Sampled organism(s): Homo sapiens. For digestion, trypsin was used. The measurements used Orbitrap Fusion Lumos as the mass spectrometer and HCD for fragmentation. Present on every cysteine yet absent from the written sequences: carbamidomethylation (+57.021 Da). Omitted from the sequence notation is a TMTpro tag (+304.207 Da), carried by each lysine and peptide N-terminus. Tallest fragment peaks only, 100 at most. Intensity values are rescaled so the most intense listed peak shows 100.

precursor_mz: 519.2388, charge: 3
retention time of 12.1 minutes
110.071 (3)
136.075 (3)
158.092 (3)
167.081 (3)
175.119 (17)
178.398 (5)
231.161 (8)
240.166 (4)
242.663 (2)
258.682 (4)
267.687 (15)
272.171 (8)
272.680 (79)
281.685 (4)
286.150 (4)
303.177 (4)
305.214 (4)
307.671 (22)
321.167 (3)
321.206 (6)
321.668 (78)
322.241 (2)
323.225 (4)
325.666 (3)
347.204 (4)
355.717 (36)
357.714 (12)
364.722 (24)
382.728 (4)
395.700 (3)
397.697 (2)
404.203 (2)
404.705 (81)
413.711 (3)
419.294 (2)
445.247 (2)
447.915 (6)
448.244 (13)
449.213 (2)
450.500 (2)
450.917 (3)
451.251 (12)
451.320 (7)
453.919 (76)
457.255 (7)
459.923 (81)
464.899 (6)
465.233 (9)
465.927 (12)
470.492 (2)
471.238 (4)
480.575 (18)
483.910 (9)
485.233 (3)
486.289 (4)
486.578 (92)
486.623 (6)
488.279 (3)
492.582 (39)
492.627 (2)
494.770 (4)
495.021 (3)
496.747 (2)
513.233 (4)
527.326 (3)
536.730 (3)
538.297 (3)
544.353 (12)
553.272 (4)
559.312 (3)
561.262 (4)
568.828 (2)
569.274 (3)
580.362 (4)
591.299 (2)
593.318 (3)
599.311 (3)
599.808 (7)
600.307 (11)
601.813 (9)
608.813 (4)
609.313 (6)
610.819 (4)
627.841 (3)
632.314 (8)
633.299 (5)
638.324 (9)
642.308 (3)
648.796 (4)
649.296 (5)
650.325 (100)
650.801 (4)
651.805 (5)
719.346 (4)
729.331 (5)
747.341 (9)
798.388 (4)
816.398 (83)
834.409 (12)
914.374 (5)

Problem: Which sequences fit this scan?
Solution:
- RT[Phospho]PS[Phospho]PSYQR 99%

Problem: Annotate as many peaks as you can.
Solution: 175.119 [y1+]; 303.177 [y2+]; 553.272 [y4+]; 650.325 [y5+]; 325.666 [y5++]; 914.374 [y7+]; 231.161 [b1++]; 321.668 [b2++]; 158.092 [y1-NH3+]; 286.150 [y2-NH3+]; 449.213 [y3-NH3+]; 632.314 [y5-H2O+]; 633.299 [y5-NH3+]; 719.346 [y6-H3PO4+]; 816.398 [y7-H3PO4+]; 544.353 [b2-H3PO4+]; 272.680 [b2-H3PO4++]; 321.206 [b3-H3PO4++]; 404.705 [b4-H3PO4++]; 496.747 [b6-H3PO4++]; 536.730 [b6-H2O++]; 642.308 [b8-H3PO4++]; 486.578 [parent-H3PO4+++]; 513.233 [parent-H2O+++]; 136.075 [imm. Y]; 305.214 [tag ion]